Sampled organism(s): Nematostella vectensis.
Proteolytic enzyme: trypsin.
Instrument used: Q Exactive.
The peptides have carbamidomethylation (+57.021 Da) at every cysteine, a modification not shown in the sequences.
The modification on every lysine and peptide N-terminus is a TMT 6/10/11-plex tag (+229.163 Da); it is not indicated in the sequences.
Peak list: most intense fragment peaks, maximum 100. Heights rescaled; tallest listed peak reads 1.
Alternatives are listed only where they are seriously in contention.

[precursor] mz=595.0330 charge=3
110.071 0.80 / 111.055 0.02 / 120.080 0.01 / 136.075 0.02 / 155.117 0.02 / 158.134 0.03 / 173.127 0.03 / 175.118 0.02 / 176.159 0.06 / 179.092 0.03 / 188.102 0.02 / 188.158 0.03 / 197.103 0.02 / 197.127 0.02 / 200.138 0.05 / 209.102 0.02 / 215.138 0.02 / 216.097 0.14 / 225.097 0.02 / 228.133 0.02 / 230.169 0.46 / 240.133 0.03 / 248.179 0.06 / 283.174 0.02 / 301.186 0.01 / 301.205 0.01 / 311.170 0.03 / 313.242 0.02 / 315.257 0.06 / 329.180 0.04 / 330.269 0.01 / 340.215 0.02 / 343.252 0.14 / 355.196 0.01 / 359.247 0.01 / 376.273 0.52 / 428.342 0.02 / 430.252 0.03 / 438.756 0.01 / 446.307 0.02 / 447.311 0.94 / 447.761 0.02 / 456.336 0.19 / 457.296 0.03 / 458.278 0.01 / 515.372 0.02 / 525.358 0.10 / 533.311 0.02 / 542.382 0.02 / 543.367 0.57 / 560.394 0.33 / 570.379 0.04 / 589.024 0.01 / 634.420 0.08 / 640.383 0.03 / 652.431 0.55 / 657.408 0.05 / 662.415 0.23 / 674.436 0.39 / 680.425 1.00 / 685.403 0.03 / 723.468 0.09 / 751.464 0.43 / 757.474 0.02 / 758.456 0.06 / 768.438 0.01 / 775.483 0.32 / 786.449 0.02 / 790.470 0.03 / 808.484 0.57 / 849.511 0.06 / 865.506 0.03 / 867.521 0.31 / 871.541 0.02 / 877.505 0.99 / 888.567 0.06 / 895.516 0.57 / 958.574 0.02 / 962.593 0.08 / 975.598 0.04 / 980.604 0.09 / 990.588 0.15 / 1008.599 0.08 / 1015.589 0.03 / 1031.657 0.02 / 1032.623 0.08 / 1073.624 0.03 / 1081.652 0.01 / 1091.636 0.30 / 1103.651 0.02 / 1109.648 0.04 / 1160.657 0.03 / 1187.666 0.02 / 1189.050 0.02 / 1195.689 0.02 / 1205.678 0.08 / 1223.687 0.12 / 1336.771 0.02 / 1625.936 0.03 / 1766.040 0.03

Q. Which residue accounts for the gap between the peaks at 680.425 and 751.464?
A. A gap of 71.039 fits alanine (A), residue mass 71.037.

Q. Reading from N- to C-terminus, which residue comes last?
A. Lysine (K)

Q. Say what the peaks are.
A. y1 +K (376.273), y2 +A (447.311), y3 +L (560.394), y4 +N (674.436), y5 +T (775.483), y6 +L (888.567), y7 +S (975.598), y8 +G (1032.623), y9 +A (1103.651), b1 +L (343.252), b2 +I (456.336), b3 +S (543.367), b4 +H (680.425), b5 +A (751.464), b6 +G (808.484), b7 +S (895.516), b8 +L (1008.599), b9 +T (1109.648), b10 +N (1223.687), b11 +L (1336.771), y1-NH3 (359.247), y3-H2O (542.382), y4-NH3 (657.408), y5-H2O (757.474), y5-NH3 (758.456), y6-NH3 (871.541), y7-NH3 (958.574), y8-NH3 (1015.589), b3-H2O (525.358), b4-H2O (662.415), b6-H2O (790.470), b7-H2O (877.505), b8-H2O (990.588), b9-H2O (1091.636), b10-H2O (1205.678), a1 (315.257), a2 (428.342), a3 (515.372), a4 (652.431), a5 (723.468), a7 (867.521), a8 (980.604), a9 (1081.652), a10 (1195.689), parent-H2O+++ (589.024), int. TN-CO (188.102), int. SH-CO (197.103), int. LT-H2O (197.127), int. NL-CO (200.138), int. HA (209.102), int. LT (215.138), int. TN (216.097), int. SH (225.097), int. NL (228.133), int. LTN-H2O (311.170), int. LTN (329.180), imm(H) (110.071), cleaved tag (230.169)

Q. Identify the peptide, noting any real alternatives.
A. LISHAGSLTNLAK (confident)

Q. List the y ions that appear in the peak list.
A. y1, y2, y3, y4, y5, y6, y7, y8 and y9.

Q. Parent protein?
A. Nucleolar protein 56 (NEMVEDRAFT_v1g170437, A7SGM6), residues 309 to 321.